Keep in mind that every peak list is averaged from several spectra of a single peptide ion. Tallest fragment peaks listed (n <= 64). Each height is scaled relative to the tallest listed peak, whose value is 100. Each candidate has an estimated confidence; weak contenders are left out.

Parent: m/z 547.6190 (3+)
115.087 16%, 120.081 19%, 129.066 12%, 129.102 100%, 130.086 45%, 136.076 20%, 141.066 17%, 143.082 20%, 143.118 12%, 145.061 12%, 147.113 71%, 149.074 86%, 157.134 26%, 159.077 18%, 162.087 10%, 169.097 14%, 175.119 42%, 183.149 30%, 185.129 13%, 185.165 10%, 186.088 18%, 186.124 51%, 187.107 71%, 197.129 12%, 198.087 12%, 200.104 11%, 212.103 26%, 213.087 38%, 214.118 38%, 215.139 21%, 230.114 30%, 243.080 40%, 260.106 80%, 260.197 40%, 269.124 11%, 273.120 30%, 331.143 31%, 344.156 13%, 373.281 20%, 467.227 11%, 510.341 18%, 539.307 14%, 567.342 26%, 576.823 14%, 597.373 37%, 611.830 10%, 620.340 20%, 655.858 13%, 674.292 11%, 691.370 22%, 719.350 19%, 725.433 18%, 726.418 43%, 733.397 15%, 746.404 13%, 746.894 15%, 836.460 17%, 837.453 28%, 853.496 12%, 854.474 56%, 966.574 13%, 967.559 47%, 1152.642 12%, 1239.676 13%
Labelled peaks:
AA-CO internal 115.087
y(1)-H2O 129.102
y(1)-NH3 130.086
AS-H2O internal 141.066
AA internal 143.082
SG internal 145.061
y(1) 147.113
AS internal 159.077
GQ internal 186.088
QA internal 200.104
AAS-H2O internal 212.103
AAS internal 230.114
b(2)-NH3 243.080
b(2) 260.106
y(2) 260.197
SGQ internal 273.120
b(3) 331.143
ASGQ internal 344.156
y(3) 373.281
Q[Deamidated]SHL internal 467.227
y(4) 510.341
y(9)-H2O^2+ 539.307
y(10)^2+ 576.823
y(5) 597.373
y(11)-NH3^2+ 611.830
y(11)^2+ 620.340
y(12)^2+ 655.858
b(7) 674.292
y(13)^2+ 691.370
y(6) 726.418
y(14)-H2O^2+ 746.404
y(14)-NH3^2+ 746.894
y(7)-H2O 836.460
y(7)-NH3 837.453
y(7) 854.474
y(8) 967.559
y(10) 1152.642
y(11) 1239.676
Peptide candidates:
1. MQAASGQLQQ[Deamidated]SHLLK	80%
2. MQAASGQLQ[Deamidated]QSHLLK	15%
The site of the modification is ambiguous.
Source protein: Large ribosomal subunit protein uL29 (rpmC, P0A7M6)
Location: 30-44

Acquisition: The sample was taken from Escherichia coli. Fragmented by HCD.